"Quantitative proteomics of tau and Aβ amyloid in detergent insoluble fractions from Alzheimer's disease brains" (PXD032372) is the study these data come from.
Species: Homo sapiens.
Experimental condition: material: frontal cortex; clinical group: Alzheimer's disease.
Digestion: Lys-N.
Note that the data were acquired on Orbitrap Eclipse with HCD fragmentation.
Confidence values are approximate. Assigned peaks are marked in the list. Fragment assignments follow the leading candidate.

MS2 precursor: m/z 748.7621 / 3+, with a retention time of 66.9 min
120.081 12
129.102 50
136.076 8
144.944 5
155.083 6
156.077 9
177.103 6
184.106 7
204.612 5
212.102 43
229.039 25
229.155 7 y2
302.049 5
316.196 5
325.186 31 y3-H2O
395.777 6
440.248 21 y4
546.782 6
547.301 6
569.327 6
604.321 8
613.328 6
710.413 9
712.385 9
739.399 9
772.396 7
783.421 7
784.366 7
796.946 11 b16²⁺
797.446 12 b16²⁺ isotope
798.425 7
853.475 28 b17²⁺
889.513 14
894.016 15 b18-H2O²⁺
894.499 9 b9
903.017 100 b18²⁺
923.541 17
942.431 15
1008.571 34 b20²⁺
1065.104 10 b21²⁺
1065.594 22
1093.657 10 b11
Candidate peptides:
- KVSPRAASPAKPSSLDLVPNLP (90%)
Modified residues: none
Calculated monoisotopic mass: 2243.2638 Da
Precursor mass error: +0.3 ppm
Cleavages seen: 7 of 21
Species: Homo sapiens
Residues whose order the peaks leave open: K1-P9, A10-K11, P12-D16, P19-N20